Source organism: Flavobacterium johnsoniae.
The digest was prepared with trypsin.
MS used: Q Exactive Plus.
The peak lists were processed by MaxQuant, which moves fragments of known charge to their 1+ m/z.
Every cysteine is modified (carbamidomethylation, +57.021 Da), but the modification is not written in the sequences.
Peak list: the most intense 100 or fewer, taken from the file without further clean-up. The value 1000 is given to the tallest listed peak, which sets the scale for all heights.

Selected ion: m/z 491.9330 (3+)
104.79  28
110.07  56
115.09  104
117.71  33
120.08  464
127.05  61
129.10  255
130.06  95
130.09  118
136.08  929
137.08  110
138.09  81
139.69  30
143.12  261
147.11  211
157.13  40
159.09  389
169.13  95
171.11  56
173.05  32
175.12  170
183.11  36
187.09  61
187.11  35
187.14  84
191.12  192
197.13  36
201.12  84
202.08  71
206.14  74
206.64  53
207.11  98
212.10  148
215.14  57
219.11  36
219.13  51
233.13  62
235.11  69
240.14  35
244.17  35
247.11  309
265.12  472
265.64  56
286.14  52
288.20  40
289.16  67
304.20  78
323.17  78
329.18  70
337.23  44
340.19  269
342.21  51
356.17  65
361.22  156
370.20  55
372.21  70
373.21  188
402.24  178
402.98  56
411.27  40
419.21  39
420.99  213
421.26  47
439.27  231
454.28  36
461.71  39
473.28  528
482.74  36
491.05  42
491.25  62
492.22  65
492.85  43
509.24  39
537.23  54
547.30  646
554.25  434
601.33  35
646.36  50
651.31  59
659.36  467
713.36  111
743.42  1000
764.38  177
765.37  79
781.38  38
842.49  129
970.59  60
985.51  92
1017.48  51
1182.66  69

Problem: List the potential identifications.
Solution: EYPNKVPVWSVR - 0.99

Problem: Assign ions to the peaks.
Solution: imm. Y at 136.08, imm. Y isotope at 137.08, imm. W at 159.09, y1 at 175.12, a2 at 265.12, y4-NH3²⁺ at 265.64, PNK internal at 340.19, y3 at 361.22, y6²⁺ at 372.21, PNKV internal at 439.27, y4 at 547.30, y5 at 646.36, b6-H2O at 713.36, y6 at 743.42, y7 at 842.49, y8 at 970.59

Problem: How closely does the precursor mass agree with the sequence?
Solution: m/z calculated: 491.9331. Resulting error: -0.3 ppm.

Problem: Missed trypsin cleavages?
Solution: 1 in total, after K5.